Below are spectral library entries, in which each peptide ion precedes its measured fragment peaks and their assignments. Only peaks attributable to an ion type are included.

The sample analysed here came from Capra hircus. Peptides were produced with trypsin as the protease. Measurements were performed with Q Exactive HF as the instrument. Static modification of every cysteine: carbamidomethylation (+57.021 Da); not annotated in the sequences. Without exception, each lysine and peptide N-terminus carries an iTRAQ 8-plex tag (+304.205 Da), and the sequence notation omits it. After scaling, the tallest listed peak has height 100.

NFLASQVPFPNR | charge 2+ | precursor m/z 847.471
101.071	20	Imm-Q
175.119	48	y1
369.190	80	y3-NH3
386.213	35	y3
419.249	100	b1
538.332	27	a2
566.324	44	b2
613.308	23	y5-NH3
630.338	64	y5
679.408	23	b3
944.505	20	y8
965.524	19	b6
Reliability: almost certain

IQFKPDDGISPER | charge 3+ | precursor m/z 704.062
101.071	10	Imm-Q
112.087	6	Imm-R-NH3
157.097	15	int. SP-CO
175.119	57	y1
185.092	7	int. SP
227.102	9	int. PE
328.114	7	int. PDD
384.188	29	y3-NH3
390.298	15	a1
401.214	19	y3
418.292	67	b1
471.221	14	y4-NH3
488.247	18	y4
518.354	6	a2
546.351	43	b2
563.361	13	b4(2+)
658.352	100	y6
665.430	11	a3
693.422	19	b3
773.379	46	y7
838.428	6	y12-NH3(2+)
888.412	11	y8
967.452	7	y9-H2O
968.432	8	y9-NH3
985.458	78	y9
Reliability: almost certain

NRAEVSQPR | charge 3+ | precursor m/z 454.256
101.071	54	Imm-Q
102.055	31	Imm-E
112.087	43	Imm-R-NH3
158.093	32	y1-NH3
175.119	73	y1
255.145	100	y2-NH3
272.172	42	y2
288.181	23	b2(2+)
388.220	86	b4(2+)
400.224	14	y3
419.254	35	b1
472.267	26	b6-H2O(2+)
481.269	49	b6(2+)
487.263	47	y4
545.299	14	b7(2+)
558.329	31	b2-NH3
586.329	81	y5
715.373	44	y6
758.399	20	b4-NH3
786.414	34	y7
Reliability: almost certain

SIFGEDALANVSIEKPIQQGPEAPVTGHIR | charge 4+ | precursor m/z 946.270
101.071	7	Imm-Q
175.119	13	y1
183.149	10	int. PI-CO
186.088	10	int. AN
187.071	11	int. GE
211.144	6	int. PI
227.103	10	int. PE
283.141	6	int. QGP
284.125	7	int. GPE
298.140	7	int. PEA
302.098	13	int. GED
339.202	11	int. PIQ
390.230	7	y7(2+)
392.240	25	b1
449.167	16	int. FGED
467.263	6	int. PIQQ
477.330	6	a2
482.285	8	y4
487.315	10	b2-H2O
505.324	41	b2
562.346	11	int. EK
583.331	15	y5
652.392	36	b3
682.398	6	y6
709.415	17	b4
779.451	65	y7
838.457	15	b5
850.489	27	y8
953.484	65	b6
1016.575	9	y16(2+)
1024.521	100	b7
1076.585	25	y10
1133.607	39	y11
1137.609	26	b8
1181.168	10	y19(2+)
1208.645	15	b9
1244.645	7	y12-NH3
1261.670	14	y12
1322.688	11	b10
1389.720	9	y13
1599.865	25	y15
Reliability: almost certain

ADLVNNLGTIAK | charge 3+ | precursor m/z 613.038
229.094	13	int. NN
229.118	5	int. DL
305.208	22	whole tag
376.244	24	b1
451.314	50	y1
491.272	100	b2
522.351	76	y2
604.357	94	b3
635.432	14	y3
675.430	10	a4
703.426	50	b4
736.490	6	y4
775.492	10	y5-H2O
793.508	20	y5
817.467	40	b5
903.520	8	a6
914.490	10	b6-NH3
931.510	38	b6
1184.637	7	b9-H2O
Reliability: almost certain